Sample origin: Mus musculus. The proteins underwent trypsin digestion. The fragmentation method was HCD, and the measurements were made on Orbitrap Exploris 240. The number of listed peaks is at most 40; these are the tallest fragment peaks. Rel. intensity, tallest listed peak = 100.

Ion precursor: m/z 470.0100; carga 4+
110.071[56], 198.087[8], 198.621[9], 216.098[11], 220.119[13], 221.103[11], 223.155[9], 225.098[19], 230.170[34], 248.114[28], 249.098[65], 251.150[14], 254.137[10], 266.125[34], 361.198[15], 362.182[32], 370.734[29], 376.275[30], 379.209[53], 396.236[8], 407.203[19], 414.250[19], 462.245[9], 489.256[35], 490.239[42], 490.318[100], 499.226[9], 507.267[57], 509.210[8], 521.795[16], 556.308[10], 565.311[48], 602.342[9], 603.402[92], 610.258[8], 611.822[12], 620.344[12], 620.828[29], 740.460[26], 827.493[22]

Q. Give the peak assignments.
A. y1 +K(tmt) = 376.275; y2 +N = 490.318; y3 +L = 603.402; y4 +H = 740.460; y4++ = 370.734; y5 +S = 827.493; y5++ = 414.250; y7++ +SQ = 521.795; y8++ +S = 565.311; b2 +QH = 266.125; b3 +L = 379.209; b4 +Q = 507.267; b4++ = 254.137; y8-H2O++ = 556.308; y9-NH3++ = 620.828; b2-H2O = 248.114; b2-NH3 = 249.098; b3-H2O = 361.198; b3-NH3 = 362.182; b4-H2O = 489.256; b4-NH3 = 490.239; b5-H2O = 602.342; internal QS-H2O = 198.087; internal QS = 216.098; internal HL-CO = 223.155; internal SH = 225.098; internal HL = 251.150; immonium H = 110.071; cleaved tag = 230.170

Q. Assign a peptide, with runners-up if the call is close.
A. QHLQIQSSQSHLNK(tmt)
Estimated probability: 0.99

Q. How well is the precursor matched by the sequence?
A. Since the calculated m/z is 470.0102, the error works out to -0.5 ppm.

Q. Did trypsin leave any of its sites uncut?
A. Zero missed sites.

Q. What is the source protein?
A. Glycine N-acyltransferase (Glyat, Q91XE0), residues 100 to 113.